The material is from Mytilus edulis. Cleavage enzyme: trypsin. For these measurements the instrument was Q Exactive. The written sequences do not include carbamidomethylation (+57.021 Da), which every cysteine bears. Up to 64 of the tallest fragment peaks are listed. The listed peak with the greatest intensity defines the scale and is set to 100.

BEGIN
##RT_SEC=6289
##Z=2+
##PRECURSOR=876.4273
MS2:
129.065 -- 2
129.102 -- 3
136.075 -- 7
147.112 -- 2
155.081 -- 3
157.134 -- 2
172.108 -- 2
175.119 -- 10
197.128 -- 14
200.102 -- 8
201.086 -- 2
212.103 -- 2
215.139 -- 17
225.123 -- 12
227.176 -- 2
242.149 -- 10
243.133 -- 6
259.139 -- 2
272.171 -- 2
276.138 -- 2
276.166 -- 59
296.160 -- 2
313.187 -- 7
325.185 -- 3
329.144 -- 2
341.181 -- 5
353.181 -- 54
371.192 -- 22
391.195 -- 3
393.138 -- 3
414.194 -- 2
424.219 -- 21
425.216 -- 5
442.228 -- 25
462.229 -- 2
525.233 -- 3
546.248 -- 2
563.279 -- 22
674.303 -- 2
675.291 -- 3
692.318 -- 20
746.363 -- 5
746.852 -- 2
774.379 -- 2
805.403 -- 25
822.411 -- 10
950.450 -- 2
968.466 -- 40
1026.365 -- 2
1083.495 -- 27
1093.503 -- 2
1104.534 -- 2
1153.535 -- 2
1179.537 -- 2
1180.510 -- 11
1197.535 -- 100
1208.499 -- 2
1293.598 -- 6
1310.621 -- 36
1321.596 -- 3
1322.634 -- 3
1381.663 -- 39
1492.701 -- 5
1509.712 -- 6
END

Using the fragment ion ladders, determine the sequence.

The precursor, m/z 876.4273 with charge state 2+, has neutral mass 1750.840 Da.

The y series is read from the C-terminus and starts from water plus a proton (19.018):
y1 175.119: +156.101 = R
y2 276.166: +101.047 = T
y3 391.195: +115.029 = D
y4 462.229: +71.034 = A
y5 563.279: +101.050 = T
y6 692.318: +129.039 = E
y7 805.403: +113.085 = L/I
y8 968.466: +163.063 = Y
y9 1083.495: +115.029 = D
y10 1197.535: +114.040 = N
y11 1310.621: +113.086 = L/I
y12 1381.663: +71.042 = A
y13 1509.712: +128.049 = Q
End of the y ladder to MH+: 242.14 = perhaps E + L/I, or K + N (order unknown)

Start at 1.007 (a proton) and follow the b series from the N-terminus:
b2 243.133: +242.126 = perhaps E + L/I, or K + N (order unknown)
b3 371.192: +128.059 = Q
b4 442.228: +71.036 = A

Putting the steps together: [242.126 Da]QALNDYLETADTR. This is not a full sequence. L stands for leucine or isoleucine, which have the same mass.

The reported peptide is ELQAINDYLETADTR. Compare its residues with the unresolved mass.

EL weighs 242.127, for the gap of 242.126.
Calculated mass 1750.837 Da; observed 1750.840 Da.

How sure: very strong, 99%
Fragment matches: y10 = 1197.535, y2 = 276.166, b3-18 = 353.181, y8 = 968.466, y12 = 1381.663, y11 = 1310.621, y9 = 1083.495, b4 = 442.228, y7 = 805.403, y5 = 563.279, b3 = 371.192, b4-18 = 424.219, y6 = 692.318, a2 = 215.139, b2-18 = 225.123, y10-17 = 1180.510, internal-LQ = 242.149, y1 = 175.119, internal-QA = 200.102, Y immonium = 136.075, internal-LQA = 313.187, y13 = 1509.712, y11-17 = 1293.598, b2 = 243.133, y13-17 = 1492.701, y13-18^2 = 746.363, y3 = 391.195, internal-NDY = 393.138, y6-17 = 675.291, y2-17 = 259.139, y4 = 462.229, internal-QA-28 = 172.108, y6-18 = 674.303, y5-17 = 546.248, y8-18 = 950.450, y13-17^2 = 746.852, internal-AIND = 414.194